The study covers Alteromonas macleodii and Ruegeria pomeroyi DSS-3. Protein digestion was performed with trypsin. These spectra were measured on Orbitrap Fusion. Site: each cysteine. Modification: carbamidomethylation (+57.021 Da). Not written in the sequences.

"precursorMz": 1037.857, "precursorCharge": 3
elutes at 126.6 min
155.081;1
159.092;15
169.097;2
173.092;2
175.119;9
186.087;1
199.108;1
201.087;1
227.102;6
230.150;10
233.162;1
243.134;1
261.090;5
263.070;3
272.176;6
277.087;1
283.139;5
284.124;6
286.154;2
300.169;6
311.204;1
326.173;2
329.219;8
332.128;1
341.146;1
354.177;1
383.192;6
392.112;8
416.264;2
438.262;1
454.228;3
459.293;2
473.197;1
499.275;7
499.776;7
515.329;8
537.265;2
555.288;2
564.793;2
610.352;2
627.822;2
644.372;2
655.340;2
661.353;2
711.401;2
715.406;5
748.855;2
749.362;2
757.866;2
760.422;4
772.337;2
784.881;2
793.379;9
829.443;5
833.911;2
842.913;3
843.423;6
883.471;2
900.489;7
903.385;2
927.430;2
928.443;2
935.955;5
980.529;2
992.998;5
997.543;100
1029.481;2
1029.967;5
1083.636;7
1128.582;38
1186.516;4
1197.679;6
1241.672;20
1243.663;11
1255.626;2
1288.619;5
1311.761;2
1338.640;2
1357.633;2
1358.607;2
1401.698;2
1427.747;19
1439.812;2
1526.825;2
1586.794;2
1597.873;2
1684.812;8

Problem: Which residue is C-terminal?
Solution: R = arginine.

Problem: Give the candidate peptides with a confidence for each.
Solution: TKVPEGVATGENAMEAVWLMPANAEVQLR - 99%

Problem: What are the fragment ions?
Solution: 175.119: y1, 416.264: y3, 515.329: y4, 644.372: y5, 715.406: y6, 829.443: y7, 900.489: y8, 997.543: y9, 499.275: y9 2+, 1128.582: y10, 564.793: y10 2+, 1241.672: y11, 1427.747: y12, 1526.825: y13, 1597.873: y14, 230.150: b2, 329.219: b3, 711.401: b7, 627.822: b13 2+, 757.866: b15 2+, 793.379: b16 2+, 1684.812: b17, 842.913: b17 2+, 935.955: b18 2+, 980.529: y9-NH3, 311.204: b3-H2O, 748.855: b15-H2O 2+, 833.911: b17-H2O 2+, 927.430: b18-NH3 2+, 155.081: internal AT-H2O, 169.097: internal PA, 173.092: internal AT, 186.087: internal NA, 199.108: internal PE-CO, 201.087: internal EA, 227.102: internal PE, 261.090: internal ME, 272.176: internal WL-CO, 283.139: internal PAN, 284.124: internal PEG, 286.154: internal VW, 300.169: internal WL, 326.173: internal VPE, 332.128: internal AME, 354.177: internal PANA, 383.192: internal VPEG, 454.228: internal PEGVA, 159.092: imm. W, 499.776: y9 2+ isotope, 749.362: b15-H2O 2+ isotope
Looks chimeric with: DM(+15.99)EMLEINPLIVAEGGSLK, 2+, precursor 1038.02. Ions: 263.070: b2, 392.112: b3, 661.353: y7, 760.422: y8, 1083.636: y11, 1197.679: y12, 1439.812: y14